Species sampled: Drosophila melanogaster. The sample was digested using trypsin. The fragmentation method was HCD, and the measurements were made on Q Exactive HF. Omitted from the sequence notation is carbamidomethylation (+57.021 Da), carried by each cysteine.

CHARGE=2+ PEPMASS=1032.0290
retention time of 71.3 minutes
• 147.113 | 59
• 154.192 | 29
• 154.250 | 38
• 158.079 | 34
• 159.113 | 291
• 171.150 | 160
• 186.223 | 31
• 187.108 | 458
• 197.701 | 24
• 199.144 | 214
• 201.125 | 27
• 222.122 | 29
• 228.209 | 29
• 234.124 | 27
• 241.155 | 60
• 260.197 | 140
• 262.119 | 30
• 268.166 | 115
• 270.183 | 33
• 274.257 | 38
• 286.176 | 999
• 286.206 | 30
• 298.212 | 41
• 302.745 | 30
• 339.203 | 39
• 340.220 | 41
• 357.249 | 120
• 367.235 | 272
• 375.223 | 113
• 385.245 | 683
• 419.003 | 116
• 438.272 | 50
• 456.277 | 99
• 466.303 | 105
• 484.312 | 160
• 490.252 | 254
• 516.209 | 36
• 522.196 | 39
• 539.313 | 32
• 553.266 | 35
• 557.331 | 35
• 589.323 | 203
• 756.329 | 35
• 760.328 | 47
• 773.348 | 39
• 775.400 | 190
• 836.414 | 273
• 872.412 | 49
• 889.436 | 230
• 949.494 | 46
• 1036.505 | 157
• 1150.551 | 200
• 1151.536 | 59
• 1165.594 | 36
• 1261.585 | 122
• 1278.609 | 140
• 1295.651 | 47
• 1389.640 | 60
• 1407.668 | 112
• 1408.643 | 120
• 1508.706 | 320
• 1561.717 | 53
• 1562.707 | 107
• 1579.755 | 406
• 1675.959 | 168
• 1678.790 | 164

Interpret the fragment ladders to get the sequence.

Precursor m/z 1032.0290, charge 2+, neutral mass 2062.043 Da.

y series read C-terminus first; origin at water plus a proton (19.018):
y1 147.113: +128.095 = K
y2 260.197: +113.084 = L/I
y3 375.223: +115.026 = D
y4 490.252: +115.029 = D
y5 589.323: +99.071 = V
y6 775.400: +186.077 = W
y7 889.436: +114.036 = N
y8 1036.505: +147.069 = F
y9 1150.551: +114.046 = N
y10 1278.609: +128.058 = Q
y11 1407.668: +129.059 = E
y12 1508.706: +101.038 = T
y13 1579.755: +71.049 = A
Delta mass, final y ion to intact peptide (MH+): 483.30 = a gap that this step does not resolve

Take a proton (1.007) as the start and read the b series from the N-terminus:
b2 187.108: +186.101 = possibly S + V (order not shown)
b3 286.176: +99.068 = V
b4 385.245: +99.069 = V
b5 484.312: +99.067 = V

Reading, N- to C-terminus: {186.101}VVVATEQNFNWVDDLK (unresolved stretches are given as masses). Each L may be isoleucine.

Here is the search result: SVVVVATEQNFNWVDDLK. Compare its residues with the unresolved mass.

SV weighs 186.100, for the gap of 186.101.
Calculated mass 2062.037 Da; observed 2062.043 Da.

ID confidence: 99%
Ion assignments: 147.113 [y1+], 159.113 [a2+], 171.150 [int(VV-CO)], 187.108 [b2+], 199.144 [int(VV)], 234.124 [int(NF-CO)], 260.197 [y2+], 262.119 [int(NF)], 268.166 [b3-H2O+], 270.183 [int(VVA)], 286.176 [b3+], 298.212 [int(VVV)], 357.249 [a4+], 367.235 [b4-H2O+], 375.223 [y3+], 385.245 [b4+], 466.303 [b5-H2O+], 484.312 [b5+], 490.252 [y4+], 516.209 [int(WVDD)], 589.323 [y5+], 775.400 [y6+], 872.412 [y7-NH3+], 889.436 [y7+], 1036.505 [y8+], 1150.551 [y9+], 1261.585 [y10-NH3+], 1278.609 [y10+], 1389.640 [y11-H2O+], 1407.668 [y11+], 1508.706 [y12+], 1561.717 [y13-H2O+], 1562.707 [y13-NH3+], 1579.755 [y13+], 1678.790 [y14+]